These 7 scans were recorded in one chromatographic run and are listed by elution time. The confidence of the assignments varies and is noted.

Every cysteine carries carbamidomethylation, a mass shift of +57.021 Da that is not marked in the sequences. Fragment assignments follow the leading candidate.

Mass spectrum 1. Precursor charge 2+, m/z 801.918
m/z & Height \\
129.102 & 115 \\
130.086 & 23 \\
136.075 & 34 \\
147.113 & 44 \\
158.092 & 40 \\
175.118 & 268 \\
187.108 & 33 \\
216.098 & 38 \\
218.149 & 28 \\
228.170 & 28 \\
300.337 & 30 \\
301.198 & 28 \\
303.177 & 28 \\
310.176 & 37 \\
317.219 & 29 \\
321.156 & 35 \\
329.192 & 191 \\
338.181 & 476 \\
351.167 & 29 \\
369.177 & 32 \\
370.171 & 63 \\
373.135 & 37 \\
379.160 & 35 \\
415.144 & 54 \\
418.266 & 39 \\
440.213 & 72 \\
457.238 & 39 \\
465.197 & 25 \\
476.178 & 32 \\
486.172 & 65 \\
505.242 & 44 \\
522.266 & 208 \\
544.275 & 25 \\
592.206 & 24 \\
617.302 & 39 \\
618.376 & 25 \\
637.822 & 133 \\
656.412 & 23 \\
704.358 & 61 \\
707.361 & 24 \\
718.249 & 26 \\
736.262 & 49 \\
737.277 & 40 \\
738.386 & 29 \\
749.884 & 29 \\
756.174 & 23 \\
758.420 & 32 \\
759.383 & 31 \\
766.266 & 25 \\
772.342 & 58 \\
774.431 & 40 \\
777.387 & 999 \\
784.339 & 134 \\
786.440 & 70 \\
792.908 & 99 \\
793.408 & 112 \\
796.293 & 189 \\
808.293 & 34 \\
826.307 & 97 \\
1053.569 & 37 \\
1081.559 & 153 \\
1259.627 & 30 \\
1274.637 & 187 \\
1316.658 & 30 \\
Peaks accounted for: y1 = 175.118 | y4 = 522.266 | y11 = 1274.637 | y11 2+ = 637.822 | b3 = 329.192 | b10 = 1081.559 | y1-NH3 = 158.092 | y4-NH3 = 505.242 | y12-NH3 2+ = 707.361 | b6-H2O = 618.376 | a3 = 301.198 | a10 = 1053.569 | precursor-H2O 2+ = 792.908 | precursor-NH3 2+ = 793.408 | imm. Y = 136.075
Match: ATRPPLQSTEPYSR (prob. 60%); alternatively none of these (prob. 40%)

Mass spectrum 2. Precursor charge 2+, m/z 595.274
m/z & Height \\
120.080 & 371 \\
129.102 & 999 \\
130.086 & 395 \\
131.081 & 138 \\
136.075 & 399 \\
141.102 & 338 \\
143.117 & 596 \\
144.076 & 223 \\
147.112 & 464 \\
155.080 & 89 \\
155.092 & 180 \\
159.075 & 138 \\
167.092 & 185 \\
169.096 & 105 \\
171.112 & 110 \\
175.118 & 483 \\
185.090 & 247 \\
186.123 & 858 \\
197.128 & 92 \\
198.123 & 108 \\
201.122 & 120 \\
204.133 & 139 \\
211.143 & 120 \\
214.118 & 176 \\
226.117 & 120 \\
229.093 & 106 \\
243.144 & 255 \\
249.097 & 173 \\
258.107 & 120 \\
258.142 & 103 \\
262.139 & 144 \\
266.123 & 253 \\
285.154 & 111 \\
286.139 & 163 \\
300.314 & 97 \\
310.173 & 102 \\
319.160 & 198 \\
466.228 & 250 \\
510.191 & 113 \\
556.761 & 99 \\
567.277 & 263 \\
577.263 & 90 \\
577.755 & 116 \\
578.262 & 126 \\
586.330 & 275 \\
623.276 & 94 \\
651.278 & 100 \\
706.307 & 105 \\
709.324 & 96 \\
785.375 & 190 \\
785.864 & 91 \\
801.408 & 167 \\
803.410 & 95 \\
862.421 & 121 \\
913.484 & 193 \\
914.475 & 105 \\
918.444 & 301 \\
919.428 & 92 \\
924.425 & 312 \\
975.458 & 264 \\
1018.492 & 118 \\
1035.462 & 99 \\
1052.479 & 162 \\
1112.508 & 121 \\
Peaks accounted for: y1 = 147.112 | y2 = 262.139 | y3 = 319.160 | y4 = 466.228 | y5 = 567.277 | y8 = 924.425 | y9 = 1052.479 | b2 = 266.123 | b4 = 510.191 | b5 = 623.276 | y1-H2O = 129.102 | y1-NH3 = 130.086 | y9-NH3 = 1035.462 | b2-NH3 = 249.097 | b6-H2O = 706.307 | imm. F = 120.080
Match: HQDEITFGDK (prob. 90%)
Modified residues: none; Chemical formula: C51H76N14O19; Explained intensity: 33%

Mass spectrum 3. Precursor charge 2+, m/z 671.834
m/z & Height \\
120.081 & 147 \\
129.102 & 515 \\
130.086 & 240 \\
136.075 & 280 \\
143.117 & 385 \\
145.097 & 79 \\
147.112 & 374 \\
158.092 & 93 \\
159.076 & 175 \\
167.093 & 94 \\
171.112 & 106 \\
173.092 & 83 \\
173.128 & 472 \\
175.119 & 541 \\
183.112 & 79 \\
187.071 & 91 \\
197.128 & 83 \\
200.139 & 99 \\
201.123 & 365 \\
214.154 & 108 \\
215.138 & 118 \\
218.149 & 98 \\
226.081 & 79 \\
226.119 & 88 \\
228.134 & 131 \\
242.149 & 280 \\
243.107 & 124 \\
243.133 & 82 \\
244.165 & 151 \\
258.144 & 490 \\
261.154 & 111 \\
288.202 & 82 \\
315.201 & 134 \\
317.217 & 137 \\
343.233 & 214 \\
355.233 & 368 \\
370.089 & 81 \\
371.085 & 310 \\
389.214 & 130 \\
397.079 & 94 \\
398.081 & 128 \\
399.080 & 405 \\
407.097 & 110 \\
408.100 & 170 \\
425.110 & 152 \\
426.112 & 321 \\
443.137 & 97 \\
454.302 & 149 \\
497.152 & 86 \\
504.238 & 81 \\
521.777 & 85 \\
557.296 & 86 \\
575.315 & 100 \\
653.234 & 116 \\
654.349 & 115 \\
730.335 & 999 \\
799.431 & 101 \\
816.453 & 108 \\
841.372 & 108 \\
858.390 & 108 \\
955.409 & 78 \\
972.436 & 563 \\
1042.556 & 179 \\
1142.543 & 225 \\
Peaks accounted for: y1 = 175.119 | y2 = 288.202 | y5 = 575.315 | y7 = 816.453 | y9 = 1042.556 | y9 2+ = 521.777 | b2 = 187.071 | y1-NH3 = 158.092 | y5-H2O = 557.296 | y7-NH3 = 799.431 | a2 = 159.076
Match: DANPELQSAEIR (prob. 90%)
Modified residues: none; Chemical formula: C55H91N17O22; Explained intensity: 13%

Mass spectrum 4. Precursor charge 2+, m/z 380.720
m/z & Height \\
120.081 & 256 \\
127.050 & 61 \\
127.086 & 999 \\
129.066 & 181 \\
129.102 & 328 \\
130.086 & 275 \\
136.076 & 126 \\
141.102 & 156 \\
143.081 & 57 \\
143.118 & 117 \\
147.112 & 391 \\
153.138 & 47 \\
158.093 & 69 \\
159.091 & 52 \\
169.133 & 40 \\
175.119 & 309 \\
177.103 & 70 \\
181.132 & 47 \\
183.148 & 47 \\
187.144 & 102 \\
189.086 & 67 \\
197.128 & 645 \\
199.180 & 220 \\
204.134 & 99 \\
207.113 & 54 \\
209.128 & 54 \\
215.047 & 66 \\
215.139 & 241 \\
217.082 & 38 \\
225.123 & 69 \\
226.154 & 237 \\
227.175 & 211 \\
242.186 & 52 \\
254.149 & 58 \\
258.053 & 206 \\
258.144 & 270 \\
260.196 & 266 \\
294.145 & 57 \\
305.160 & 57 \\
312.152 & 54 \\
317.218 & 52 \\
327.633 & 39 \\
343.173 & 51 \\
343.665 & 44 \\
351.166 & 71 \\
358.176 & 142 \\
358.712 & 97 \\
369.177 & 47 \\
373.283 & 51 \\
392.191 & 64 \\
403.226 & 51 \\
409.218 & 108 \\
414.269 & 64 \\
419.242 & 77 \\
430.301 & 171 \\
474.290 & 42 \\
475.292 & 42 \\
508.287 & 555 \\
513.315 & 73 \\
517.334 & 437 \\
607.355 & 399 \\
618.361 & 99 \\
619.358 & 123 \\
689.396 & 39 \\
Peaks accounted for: y1 = 147.112 | y2 = 260.196 | y4 = 414.269 | y6 = 618.361 | y7 = 689.396 | b2 = 143.081 | y1-H2O = 129.102 | y1-NH3 = 130.086 | y2-H2O = 242.186 | imm. F = 120.081
Match: AAGFGPLK (prob. 90%)
Modified residues: none; Chemical formula: C36H57N9O9; Explained intensity: 19%

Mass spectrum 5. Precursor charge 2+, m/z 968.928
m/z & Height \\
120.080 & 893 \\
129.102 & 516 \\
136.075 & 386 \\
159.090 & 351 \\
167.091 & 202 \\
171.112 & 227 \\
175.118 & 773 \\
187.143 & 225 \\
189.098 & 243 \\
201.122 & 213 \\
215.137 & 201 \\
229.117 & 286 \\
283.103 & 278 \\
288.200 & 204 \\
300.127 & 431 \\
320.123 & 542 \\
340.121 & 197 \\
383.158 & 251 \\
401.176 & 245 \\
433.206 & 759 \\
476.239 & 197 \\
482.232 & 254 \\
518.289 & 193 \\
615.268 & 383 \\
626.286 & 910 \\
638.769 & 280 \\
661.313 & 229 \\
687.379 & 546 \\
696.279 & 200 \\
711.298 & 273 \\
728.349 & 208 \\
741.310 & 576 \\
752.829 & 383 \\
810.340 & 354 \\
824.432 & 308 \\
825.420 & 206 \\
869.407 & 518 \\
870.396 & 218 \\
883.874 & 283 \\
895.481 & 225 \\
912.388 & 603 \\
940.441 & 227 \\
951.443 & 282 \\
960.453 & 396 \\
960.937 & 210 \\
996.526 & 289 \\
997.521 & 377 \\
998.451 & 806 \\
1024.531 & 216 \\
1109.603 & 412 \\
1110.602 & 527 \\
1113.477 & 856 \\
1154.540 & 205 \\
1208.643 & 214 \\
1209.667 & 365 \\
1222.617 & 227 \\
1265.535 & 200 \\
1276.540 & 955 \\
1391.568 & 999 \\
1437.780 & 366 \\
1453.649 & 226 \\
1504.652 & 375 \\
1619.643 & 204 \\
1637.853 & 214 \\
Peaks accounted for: y1 = 175.118 | y5 = 626.286 | y6 = 741.310 | y7 = 869.407 | y8 = 998.451 | y9 = 1113.477 | y10 = 1276.540 | y10 2+ = 638.769 | y11 = 1391.568 | y11 2+ = 696.279 | y12 = 1504.652 | y12 2+ = 752.829 | y13 2+ = 810.340 | y14 2+ = 883.874 | y15 2+ = 912.388 | b2 = 171.112 | b4 = 433.206 | b6 = 661.313 | DL-CO internal = 201.122 | DL internal = 229.117 | GFD internal = 320.123 | imm. F = 120.080 | imm. Y = 136.075
Match: IGFDLDYDEKDSSYNR (prob. 99%)
Modified residues: none; Chemical formula: C84H121N21O32; Explained intensity: 52%

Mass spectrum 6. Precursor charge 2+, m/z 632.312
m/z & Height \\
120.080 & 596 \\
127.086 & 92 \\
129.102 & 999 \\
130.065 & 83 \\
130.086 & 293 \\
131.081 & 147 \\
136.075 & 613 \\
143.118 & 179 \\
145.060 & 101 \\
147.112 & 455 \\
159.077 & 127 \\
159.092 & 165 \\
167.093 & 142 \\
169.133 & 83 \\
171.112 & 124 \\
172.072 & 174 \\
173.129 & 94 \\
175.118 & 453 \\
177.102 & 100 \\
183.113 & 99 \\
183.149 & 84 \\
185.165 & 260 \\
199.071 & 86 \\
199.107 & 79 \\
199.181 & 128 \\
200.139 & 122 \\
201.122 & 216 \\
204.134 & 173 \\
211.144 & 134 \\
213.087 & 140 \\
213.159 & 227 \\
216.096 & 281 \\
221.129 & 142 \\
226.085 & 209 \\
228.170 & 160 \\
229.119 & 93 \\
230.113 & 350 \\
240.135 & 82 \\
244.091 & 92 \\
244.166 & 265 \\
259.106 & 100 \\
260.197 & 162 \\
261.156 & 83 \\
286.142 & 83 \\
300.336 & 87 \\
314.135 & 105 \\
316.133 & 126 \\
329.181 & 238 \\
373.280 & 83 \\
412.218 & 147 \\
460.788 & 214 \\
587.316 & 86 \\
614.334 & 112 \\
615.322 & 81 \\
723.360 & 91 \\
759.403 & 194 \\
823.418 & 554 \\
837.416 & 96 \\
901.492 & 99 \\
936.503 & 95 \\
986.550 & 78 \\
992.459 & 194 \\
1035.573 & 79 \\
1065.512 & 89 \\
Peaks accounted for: y1 = 147.112 | y7 = 723.360 | y8 = 837.416 | y10 = 1065.512 | b2 = 199.107 | b3 = 314.135 | y1-H2O = 129.102 | y1-NH3 = 130.086 | a2 = 171.112 | a3 = 286.142 | imm. F = 120.080
Match: TPDLNAFADATK (prob. 90%)
Modified residues: none; Chemical formula: C55H86N14O20; Explained intensity: 26%

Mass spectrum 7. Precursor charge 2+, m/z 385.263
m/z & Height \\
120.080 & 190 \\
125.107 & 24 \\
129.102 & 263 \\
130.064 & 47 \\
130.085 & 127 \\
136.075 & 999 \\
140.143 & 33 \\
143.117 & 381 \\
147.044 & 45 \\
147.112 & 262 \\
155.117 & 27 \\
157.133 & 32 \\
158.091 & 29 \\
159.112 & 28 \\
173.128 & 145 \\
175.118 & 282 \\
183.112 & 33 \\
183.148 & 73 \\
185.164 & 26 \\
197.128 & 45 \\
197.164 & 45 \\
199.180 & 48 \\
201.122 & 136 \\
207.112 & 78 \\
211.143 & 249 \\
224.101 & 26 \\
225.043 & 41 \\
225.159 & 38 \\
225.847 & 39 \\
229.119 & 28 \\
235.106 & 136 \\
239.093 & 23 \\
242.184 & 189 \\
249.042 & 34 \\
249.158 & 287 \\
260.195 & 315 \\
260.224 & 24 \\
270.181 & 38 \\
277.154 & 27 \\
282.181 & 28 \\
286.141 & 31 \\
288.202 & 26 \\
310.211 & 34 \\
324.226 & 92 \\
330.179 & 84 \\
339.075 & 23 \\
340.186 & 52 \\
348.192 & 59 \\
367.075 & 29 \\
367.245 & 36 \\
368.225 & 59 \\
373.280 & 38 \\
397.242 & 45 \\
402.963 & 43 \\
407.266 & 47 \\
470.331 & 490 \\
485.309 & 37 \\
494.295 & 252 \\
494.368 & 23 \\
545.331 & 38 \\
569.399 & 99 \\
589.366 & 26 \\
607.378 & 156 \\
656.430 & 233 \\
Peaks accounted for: y1 = 147.112 | y2 = 260.195 | y3 = 373.280 | y4 = 470.331 | y5 = 569.399 | y6 = 656.430 | b2 = 201.122 | b4 = 397.242 | y1-H2O = 129.102 | y1-NH3 = 130.085 | y2-H2O = 242.184 | b2-H2O = 183.112 | b3-H2O = 282.181 | a2 = 173.128 | VPL internal = 310.211 | PLI internal = 324.226
Match: LSVPLIK (prob. 99%)
Modified residues: none; Chemical formula: C37H68N8O9; Explained intensity: 36%

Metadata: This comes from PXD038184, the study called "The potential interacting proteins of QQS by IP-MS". Sample species: Arabidopsis thaliana. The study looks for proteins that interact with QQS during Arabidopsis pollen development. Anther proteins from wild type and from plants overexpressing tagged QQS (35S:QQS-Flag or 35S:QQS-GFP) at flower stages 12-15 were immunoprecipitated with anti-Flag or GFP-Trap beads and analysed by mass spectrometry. The sample: material: anthers; time: flower stage 12-15; extract: immunoprecipitate. Proteins were proteolysed with trypsin. Spectra were recorded on LTQ using HCD fragmentation.